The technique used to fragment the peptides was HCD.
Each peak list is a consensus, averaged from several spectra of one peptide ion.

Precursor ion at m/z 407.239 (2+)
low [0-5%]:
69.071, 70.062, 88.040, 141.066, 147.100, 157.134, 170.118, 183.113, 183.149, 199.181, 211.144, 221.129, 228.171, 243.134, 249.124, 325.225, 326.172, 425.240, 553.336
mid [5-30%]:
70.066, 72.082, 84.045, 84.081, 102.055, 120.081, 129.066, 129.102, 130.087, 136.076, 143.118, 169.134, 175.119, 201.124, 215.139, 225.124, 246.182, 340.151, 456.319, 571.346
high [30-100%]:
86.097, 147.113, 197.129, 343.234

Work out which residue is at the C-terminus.
Lysine, K.

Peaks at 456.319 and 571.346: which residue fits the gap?
The spacing comes out at 115.027. That corresponds to aspartate (D), residue mass 115.027.

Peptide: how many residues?
Peptide length = 7 residues.

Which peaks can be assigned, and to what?
147.113 y1 +K, 246.182 y2 +V, 343.234 y3 +P, 456.319 y4 +I, 571.346 y5 +D, 243.134 b2 +EI, 129.102 y1-18, 130.087 y1-17, 228.171 y2-18, 325.225 y3-18, 553.336 y5-18, 225.124 b2-18, 340.151 b3-18, 102.055 a1, 215.139 a2, 169.134 int. PV-28, 183.149 int. IP-28, 197.129 int. PV, 211.144 int. IP, 326.172 int. DIP, 425.240 int. DIPV, 70.066 immonium P, 72.082 immonium V, 84.045 immonium E-18, 84.081 immonium K-17, 86.097 immonium L/I, 88.040 immonium D

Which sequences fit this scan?
EIDIPVK
Conf.: 0.99

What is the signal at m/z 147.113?
At m/z 147.113: y1, corresponding to the last residue (K), charge 1+.

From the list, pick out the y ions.
y1, y2, y3, y4 and y5.

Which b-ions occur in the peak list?
b2.